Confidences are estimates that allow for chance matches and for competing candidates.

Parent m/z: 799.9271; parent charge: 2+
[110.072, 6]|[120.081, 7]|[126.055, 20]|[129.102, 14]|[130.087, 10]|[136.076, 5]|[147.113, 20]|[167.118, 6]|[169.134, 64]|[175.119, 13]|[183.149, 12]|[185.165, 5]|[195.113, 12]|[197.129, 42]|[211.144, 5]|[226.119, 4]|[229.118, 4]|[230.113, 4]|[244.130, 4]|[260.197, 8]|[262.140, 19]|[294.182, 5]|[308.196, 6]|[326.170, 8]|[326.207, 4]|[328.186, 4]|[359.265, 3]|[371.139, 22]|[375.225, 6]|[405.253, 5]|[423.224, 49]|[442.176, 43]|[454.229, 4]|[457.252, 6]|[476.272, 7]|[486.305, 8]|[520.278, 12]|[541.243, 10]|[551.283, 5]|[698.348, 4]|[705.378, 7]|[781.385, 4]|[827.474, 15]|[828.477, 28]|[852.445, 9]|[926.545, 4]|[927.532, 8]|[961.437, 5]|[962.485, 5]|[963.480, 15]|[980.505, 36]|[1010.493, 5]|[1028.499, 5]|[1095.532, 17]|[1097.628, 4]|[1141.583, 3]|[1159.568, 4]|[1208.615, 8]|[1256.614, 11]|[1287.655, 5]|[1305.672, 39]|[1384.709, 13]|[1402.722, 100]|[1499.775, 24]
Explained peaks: immonium F 120.081, y1-H2O 129.102, y1-NH3 130.087, y1 147.113, int. PP-CO 167.118, a2 169.134, int. PI-CO 183.149, int. PP 195.113, b2 197.129, int. PI 211.144, int. IN[Deamidated] 229.118, int. TQ 230.113, y2-H2O 244.130, y2 262.140, b3 294.182, int. PPI 308.196, int. PIN[Deamidated] 326.170, y3 375.225, int. PPPI 405.253, int. PPIN[Deamidated] 423.224, int. PIN[Deamidated]Q 454.229, y4 476.272, b5-H2O 486.305, int. PPPIN[Deamidated] 520.278, int. PPIN[Deamidated]Q 551.283, int. PPIN[Deamidated]QF 698.348, y6 705.378, y7 852.445, y8-NH3 963.480, y8 980.505, y9 1095.532, y10 1208.615, y11-H2O 1287.655, y11 1305.672, y12-H2O 1384.709, y12 1402.722, y13 1499.775
Possible peptides:
1. VPPPIN[Deamidated]QFTQTLDK [99%]
Elemental formula: C73H115N17O23; Precursor neutral mass: 1597.840 Da; Order taken from the database: T9-Q10

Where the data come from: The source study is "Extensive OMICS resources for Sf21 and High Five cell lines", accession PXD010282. Organisms in this study: Spodoptera frugiperda and Trichoplusia ni. Sample conditions: strain: Sf21; material: cells; extract: tryptic peptides, high pH reversed-phase prefractionated; method: MaxQuant Andromeda peak list, HCD FTMS. Peptides were produced with trypsin as the protease. Charge deconvolution was applied to those fragments whose charge was readable.